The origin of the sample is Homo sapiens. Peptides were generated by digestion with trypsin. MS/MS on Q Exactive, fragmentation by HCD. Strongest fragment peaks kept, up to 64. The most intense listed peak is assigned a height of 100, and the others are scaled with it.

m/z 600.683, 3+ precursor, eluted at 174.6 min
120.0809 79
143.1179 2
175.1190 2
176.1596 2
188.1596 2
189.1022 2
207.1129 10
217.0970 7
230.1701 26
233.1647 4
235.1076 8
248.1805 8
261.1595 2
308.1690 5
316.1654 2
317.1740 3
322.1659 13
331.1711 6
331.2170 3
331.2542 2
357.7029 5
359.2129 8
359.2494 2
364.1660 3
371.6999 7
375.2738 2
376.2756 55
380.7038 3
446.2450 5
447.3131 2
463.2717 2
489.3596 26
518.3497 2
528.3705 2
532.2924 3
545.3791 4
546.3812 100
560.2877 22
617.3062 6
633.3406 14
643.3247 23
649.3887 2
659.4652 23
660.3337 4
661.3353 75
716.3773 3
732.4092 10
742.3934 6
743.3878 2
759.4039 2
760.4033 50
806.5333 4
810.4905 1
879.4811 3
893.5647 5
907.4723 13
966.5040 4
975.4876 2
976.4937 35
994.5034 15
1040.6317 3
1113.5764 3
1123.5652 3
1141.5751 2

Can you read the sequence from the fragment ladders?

A precursor at m/z 600.683 with charge 3+ means a neutral mass of 1799.027 Da.

y series, C-terminal residue first, counted from water plus a proton (19.018):
y1 376.2756: +357.2578 = K(+229.16)
y2 489.3596: +113.0840 = L/I
y3 546.3812: +57.0216 = G
y4 659.4652: +113.0840 = L/I
y5 806.5333: +147.0681 = F
y6 893.5647: +87.0314 = S
y7 1040.6317: +147.0670 = F
Subtract the last y ion from the whole peptide (MH+): 759.40 = an open gap

The b-ion series, read from the N-terminus, with a start of 1.007 (one proton):
b1 359.2129: +358.2056 = E with the terminal +229.16
b2 446.2450: +87.0321 = S
b3 560.2877: +114.0427 = N
b4 661.3353: +101.0476 = T
b5 760.4033: +99.0680 = V
b6 907.4723: +147.0690 = F
b7 994.5034: +87.0311 = S
b8 1141.5751: +147.0717 = F

The matched peptide reads [TMT6plex]-ESNTVFSFLGLK[TMT6plex] and has a calculated mass of 1799.023 Da. The mass differences alone cannot distinguish L from I.

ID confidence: 99%
Fragment matches:
120.0809	imm(F)
207.1129	int FS-CO
217.0970	int FS-H2O
230.1701	tag ion
233.1647	int FL-CO
235.1076	int FS
261.1595	int FL
331.2170	a(1)
359.2129	b(1)
359.2494	y(1)-NH3
376.2756	y(1)
446.2450	b(2)
489.3596	y(2)
528.3705	y(3)-H2O
532.2924	a(3)
546.3812	y(3)
560.2877	b(3)
633.3406	a(4)
643.3247	b(4)-H2O
659.4652	y(4)
661.3353	b(4)
732.4092	a(5)
742.3934	b(5)-H2O
760.4033	b(5)
806.5333	y(5)
879.4811	a(6)
893.5647	y(6)
907.4723	b(6)
966.5040	a(7)
976.4937	b(7)-H2O
994.5034	b(7)
1040.6317	y(7)
1113.5764	a(8)
1123.5652	b(8)-H2O
1141.5751	b(8)